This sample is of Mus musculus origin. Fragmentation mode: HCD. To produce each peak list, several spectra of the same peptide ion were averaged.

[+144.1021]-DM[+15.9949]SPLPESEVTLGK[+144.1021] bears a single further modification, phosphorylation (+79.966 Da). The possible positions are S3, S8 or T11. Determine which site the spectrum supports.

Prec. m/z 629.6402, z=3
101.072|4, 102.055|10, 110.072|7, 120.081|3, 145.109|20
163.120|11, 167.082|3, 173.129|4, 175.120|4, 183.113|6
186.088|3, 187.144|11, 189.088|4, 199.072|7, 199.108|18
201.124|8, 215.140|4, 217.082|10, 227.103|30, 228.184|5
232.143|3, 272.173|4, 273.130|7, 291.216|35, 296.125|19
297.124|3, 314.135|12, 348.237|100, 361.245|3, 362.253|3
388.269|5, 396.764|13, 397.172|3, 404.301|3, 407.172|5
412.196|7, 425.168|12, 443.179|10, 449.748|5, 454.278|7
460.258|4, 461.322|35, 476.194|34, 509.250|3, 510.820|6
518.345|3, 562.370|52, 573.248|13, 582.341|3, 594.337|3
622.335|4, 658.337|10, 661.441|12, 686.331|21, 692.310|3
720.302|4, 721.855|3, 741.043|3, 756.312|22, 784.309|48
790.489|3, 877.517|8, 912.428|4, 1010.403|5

With the modification on S3 there is a fit to b5 at 784.309, y7 at 877.517 and b7 at 1010.403; with it on S8 there is not. The ions y4 at 562.370, y5 at 661.441 and b5 at 784.309 fit S3 and not T11. The location is S3: [+144.1021]-DM[+15.9949]S[+79.9663]PLPESEVTLGK[+144.1021].

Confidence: firm, 99%
Peak identities: 102.055 immonium E | 145.109 cleaved tag | 173.129 int(VT-28) | 183.113 int(VT-18) | 187.144 int(TL-28) | 189.088 int(ES-28) | 199.072 int(ES-18) | 199.108 int(PE-28) | 201.124 int(VT) | 215.140 int(TL) | 217.082 int(ES) | 227.103 int(PE) | 232.143 a1 | 291.216 y1 | 296.125 int(PES-18) | 297.124 int(PES-18) isotope | 314.135 int(PES) | 348.237 y2 | 407.172 b2 | 443.179 int(PESE) | 461.322 y3 | 476.194 b3-98 | 562.370 y4 | 573.248 b4-98 | 661.441 y5 | 686.331 b5-98 | 720.302 b5-64 | 756.312 a5 | 784.309 b5 | 790.489 y6 | 877.517 y7 | 912.428 b7-98 | 1010.403 b7